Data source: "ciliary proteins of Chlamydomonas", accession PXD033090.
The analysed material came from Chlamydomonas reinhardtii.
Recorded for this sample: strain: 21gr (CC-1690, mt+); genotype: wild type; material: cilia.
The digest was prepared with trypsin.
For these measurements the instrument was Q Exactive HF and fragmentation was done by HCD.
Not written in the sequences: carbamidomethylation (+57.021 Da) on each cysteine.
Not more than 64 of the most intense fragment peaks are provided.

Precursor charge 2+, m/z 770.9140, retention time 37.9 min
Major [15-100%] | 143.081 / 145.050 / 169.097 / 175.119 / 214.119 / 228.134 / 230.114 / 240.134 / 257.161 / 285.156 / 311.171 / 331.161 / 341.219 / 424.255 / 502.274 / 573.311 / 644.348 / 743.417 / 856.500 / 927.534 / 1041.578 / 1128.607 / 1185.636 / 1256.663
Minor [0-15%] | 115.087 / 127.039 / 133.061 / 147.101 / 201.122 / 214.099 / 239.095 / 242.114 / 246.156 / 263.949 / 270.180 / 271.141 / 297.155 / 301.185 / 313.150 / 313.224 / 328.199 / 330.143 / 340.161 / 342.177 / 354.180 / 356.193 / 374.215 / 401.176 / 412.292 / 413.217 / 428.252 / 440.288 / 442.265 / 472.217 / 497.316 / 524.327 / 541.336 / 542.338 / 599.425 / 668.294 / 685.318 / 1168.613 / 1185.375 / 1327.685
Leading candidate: AAAAAGSNALVAAQQAR
Estimated confidence: 99%
Modified residues: none
Monoisotopic mass: 1539.8118 Da
Precursor mass error: +1.1 ppm
Share of listed intensity explained: 64%
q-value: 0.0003
Observed mass: 1539.813 Da
Termini: one end was not made by the enzyme
Residues whose order the peaks leave open: none
Identified fragments:
  214.12 b3
  1185.64 y12
  644.35 y6
  285.16 b4
  743.42 y7
  856.50 y8
  1256.66 y13
  143.08 b2
  573.31 y5
  927.53 y9
  1041.58 y10
  257.16 a4
  1128.61 y11
  175.12 y1
  502.27 y4
  328.20 a5
  356.19 b5
  374.22 y3
  115.09 a2
  246.16 y2
  271.14 int(AAQ)
  668.29 b9-NH3
  330.14 int(AGSN)
  1168.61 y12-NH3
  413.22 b6